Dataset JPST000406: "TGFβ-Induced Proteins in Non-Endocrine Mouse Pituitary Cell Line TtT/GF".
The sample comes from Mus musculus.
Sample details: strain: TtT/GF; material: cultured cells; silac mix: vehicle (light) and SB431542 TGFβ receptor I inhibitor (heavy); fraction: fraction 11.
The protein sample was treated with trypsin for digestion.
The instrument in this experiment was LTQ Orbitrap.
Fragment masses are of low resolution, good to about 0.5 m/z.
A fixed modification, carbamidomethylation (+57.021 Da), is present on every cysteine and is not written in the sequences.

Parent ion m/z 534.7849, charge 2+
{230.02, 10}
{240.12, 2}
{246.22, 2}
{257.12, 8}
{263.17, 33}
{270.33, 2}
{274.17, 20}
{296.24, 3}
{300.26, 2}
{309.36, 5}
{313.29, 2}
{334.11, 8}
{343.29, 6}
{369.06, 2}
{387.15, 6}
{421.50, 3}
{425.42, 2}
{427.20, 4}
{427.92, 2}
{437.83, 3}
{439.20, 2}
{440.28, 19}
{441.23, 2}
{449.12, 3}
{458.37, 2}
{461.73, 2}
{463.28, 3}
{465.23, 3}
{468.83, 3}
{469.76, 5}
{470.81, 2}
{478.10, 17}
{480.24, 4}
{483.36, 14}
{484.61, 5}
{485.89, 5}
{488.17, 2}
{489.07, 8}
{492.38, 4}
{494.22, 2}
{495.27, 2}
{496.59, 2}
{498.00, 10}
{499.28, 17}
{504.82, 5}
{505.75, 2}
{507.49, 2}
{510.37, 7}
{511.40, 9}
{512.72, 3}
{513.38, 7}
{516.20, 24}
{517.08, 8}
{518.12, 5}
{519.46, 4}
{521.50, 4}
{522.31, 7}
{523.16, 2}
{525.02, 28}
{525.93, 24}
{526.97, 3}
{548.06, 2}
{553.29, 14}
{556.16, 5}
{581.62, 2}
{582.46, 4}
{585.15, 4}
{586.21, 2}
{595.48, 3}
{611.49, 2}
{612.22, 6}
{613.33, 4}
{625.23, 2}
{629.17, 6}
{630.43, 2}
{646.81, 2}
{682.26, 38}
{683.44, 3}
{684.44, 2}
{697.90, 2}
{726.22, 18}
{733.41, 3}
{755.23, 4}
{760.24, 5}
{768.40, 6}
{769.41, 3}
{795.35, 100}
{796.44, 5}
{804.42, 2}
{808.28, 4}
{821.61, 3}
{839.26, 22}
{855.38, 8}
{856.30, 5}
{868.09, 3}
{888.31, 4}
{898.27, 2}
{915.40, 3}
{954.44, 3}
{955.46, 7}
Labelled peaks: 440.28 [y3+], 553.29 [y4+], 682.26 [y5+], 795.35 [y6+], 955.46 [y7+], 478.10 [y7++], 274.17 [b2+], 387.15 [b3+], 516.20 [b4+], 760.24 [b6+], 888.31 [b7+], 441.23 [y3+ iso1], 517.08 [b4+ iso1], 683.44 [y5+ iso1], 796.44 [y6+ iso1]
ID: ICLEIMQR[Label:13C(6)] 0.99
Mods: a heavy SILAC label on R8
Chemical formula: C38[13C]6H79N13O13S2
Calculated mass: 1067.5563 Da
Precursor mass error: -1.0 ppm
Matched intensity: 38%
Bonds covered: 7 of 7
Organism: Mus musculus